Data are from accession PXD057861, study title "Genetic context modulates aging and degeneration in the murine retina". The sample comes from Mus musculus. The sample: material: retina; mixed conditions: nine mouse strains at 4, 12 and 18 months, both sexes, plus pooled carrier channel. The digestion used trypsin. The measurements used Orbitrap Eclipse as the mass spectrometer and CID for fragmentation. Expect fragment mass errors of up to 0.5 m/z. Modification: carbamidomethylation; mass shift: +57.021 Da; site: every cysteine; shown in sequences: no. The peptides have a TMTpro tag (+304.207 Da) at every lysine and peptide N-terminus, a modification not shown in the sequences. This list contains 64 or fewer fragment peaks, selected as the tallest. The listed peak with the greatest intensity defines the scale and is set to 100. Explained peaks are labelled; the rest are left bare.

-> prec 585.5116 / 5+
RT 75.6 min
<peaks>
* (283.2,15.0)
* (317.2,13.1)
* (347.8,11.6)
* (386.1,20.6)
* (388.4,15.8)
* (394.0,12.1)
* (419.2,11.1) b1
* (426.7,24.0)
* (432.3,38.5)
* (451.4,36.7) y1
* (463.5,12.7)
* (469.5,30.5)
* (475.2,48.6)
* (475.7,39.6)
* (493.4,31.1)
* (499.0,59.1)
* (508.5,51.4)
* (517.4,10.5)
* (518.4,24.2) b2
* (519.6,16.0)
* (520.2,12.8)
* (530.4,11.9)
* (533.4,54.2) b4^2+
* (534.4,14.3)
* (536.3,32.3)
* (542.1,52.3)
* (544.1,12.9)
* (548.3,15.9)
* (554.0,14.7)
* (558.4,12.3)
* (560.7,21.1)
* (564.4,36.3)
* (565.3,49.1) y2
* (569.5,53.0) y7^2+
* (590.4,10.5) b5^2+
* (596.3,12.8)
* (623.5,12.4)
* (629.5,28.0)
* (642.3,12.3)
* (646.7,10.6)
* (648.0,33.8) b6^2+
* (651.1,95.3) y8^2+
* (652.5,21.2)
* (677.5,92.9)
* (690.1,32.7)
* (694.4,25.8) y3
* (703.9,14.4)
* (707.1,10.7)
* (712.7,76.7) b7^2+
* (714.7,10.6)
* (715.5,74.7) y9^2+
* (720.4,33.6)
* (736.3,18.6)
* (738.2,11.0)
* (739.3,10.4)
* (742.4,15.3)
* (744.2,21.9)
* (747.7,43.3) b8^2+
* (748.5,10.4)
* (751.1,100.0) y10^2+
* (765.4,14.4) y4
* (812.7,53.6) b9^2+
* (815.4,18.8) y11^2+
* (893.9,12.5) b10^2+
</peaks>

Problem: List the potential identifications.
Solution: NVDKNDEAEYVCIAENK - 99%

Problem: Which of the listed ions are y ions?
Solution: y1, y2, y3, y4, y7, y8, y9, y10 and y11.